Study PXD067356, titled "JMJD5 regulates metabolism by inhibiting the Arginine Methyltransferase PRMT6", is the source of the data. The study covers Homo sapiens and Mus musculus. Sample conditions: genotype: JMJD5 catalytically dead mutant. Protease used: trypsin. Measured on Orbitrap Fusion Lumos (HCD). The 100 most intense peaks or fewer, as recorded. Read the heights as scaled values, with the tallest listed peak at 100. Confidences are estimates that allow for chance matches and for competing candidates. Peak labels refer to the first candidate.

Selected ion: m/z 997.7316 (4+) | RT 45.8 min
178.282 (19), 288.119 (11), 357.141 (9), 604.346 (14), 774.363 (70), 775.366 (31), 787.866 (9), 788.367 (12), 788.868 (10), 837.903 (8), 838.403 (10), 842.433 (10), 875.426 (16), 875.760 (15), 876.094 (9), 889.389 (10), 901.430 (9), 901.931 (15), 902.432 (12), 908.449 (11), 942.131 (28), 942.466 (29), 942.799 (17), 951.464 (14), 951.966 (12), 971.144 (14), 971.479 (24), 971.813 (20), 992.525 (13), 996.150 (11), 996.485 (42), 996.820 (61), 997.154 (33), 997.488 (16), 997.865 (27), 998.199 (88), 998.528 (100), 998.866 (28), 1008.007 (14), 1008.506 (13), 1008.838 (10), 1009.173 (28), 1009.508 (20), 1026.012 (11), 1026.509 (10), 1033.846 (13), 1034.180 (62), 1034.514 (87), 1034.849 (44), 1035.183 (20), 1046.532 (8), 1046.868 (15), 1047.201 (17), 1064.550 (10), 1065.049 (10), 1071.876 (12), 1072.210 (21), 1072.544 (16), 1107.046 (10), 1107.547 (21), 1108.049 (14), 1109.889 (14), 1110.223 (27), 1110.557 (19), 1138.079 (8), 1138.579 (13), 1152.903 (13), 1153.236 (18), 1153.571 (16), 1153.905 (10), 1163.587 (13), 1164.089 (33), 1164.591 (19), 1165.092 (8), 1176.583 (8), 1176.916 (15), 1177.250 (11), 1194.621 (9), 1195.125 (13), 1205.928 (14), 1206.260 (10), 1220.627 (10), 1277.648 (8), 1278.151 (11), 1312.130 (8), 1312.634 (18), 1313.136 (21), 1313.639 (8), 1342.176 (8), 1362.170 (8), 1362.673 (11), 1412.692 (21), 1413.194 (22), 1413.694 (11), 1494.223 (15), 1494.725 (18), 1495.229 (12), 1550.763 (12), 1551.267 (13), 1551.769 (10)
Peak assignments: 288.119 -> b3; 357.141 -> b4-H2O; 774.363 -> y7; 775.366 -> y7 isotope; 889.389 -> b9; 1033.846 -> b30 3+; 1312.130 -> y25 2+; 1312.634 -> y25 2+ isotope; 1313.136 -> y25 2+ 2nd isotope; 1313.639 -> y25 2+ 3rd isotope; 1342.176 -> b25-H2O 2+
Candidate: ADTSSAENILYTVGLWEAPRQGGRQAQAAGDPQGSEEK - 0.90
PTMs: none | Formula: C168H263N51O62 | Theoretical neutral mass: 3986.8995 Da | Intensity explained: 11% | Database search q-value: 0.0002 | Source protein: Protein Shroom2 (SHROOM2, Q13796) | Position in protein: 227-264 | Order taken from the database: A1-T3, S4-I9, L10-V13, G14-G30, P32-K38